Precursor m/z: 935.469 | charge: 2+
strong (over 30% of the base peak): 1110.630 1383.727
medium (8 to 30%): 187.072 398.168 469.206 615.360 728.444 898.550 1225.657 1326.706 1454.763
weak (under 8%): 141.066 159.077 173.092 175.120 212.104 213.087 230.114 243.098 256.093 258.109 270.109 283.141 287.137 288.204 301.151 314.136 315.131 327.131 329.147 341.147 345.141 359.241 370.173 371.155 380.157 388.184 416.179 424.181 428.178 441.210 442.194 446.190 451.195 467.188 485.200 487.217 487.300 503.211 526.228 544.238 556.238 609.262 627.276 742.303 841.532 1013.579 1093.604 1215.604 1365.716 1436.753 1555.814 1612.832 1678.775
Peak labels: 159.077 = a2, 173.092 = internal-TA, 175.120 = y1, 187.072 = b2, 213.087 = internal-DP, 230.114 = a3, 258.109 = b3, 270.109 = internal-PDG, 287.137 = a4, 288.204 = y2, 301.151 = internal-AAGT, 314.136 = internal-TDP, 315.131 = b4, 345.141 = internal-AGTD, 359.241 = y3, 371.155 = internal-GTDP, 388.184 = a5, 398.168 = b5-H2O, 416.179 = b5, 469.206 = b6-H2O, 487.217 = b6, 487.300 = y4, 526.228 = b7-H2O, 544.238 = b7, 615.360 = y5, 627.276 = b8-H2O, 728.444 = y6, 742.303 = b9-H2O, 841.532 = y7, 898.550 = y8, 1013.579 = y9, 1093.604 = y10-NH3, 1110.630 = y10, 1225.657 = y11, 1326.706 = y12, 1365.716 = y13-H2O, 1383.727 = y13, 1436.753 = y14-H2O, 1454.763 = y14, 1555.814 = y15, 1612.832 = y16
Putative peptide: DAAGTAGTDPDGILQQAIR
Conf.: 99%
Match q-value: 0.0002 | Taxon: Streptomyces rimosus | Neutral mass: 1868.923 Da | Stretches of unproven order: D1-A2

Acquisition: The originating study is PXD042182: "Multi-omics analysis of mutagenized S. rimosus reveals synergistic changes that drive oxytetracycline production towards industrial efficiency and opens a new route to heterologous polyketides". The analysed material came from Streptomyces rimosus subsp. rimosus. Conditions of this sample: material: cells. enzyme=trypsin. Data acquired on Q Exactive HF. Multiply charged fragments may be listed at their singly charged m/z, since the data were charge-deconvoluted.